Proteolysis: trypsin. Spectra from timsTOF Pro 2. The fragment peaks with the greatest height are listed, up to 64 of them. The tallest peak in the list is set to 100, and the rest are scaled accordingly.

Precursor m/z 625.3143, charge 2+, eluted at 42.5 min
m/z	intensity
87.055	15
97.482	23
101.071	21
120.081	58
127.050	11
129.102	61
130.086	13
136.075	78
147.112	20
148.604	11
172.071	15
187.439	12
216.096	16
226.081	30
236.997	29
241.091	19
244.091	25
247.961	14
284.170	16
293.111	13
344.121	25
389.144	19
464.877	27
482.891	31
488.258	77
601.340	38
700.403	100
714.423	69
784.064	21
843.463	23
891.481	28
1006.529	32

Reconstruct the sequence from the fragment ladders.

The neutral mass calculated from the precursor m/z 625.3143 and charge 2+ is 1248.614 Da.

y ions, from the C-terminus, starting at water plus a proton (19.018):
y1 147.112: +128.094 = K
y2 284.170: +137.058 = H
y4 488.258: +204.088 = possibly F + G (order not shown)
y5 601.340: +113.082 = L/I
y6 714.423: +113.083 = L/I
y7 843.463: +129.040 = E
y8 1006.529: +163.066 = Y
The gap from the last y ion to the whole peptide (MH+) is 243.09, which corresponds to possibly D + Q, or E + N, or G + W (order not shown)

That gives {243.09}YELL{204.088}HK; these steps do not settle the rest. Any L could be I.

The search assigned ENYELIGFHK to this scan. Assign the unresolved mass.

Gap 243.09 -> EN (243.086)
Gap 204.088 -> GF (204.090)
Calculated mass 1248.614 Da; observed 1248.614 Da.

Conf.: 99%
Ions assigned: Imm-N at 87.055; Imm-F at 120.081; y1-H2O at 129.102; y1-NH3 at 130.086; Imm-Y at 136.075; y1 at 147.112; a2 at 216.096; b2-H2O at 226.081; b2 at 244.091; y2 at 284.170; int YE at 293.111; b3-H2O at 389.144; y4 at 488.258; y5 at 601.340; y6 at 714.423; y7 at 843.463; y8 at 1006.529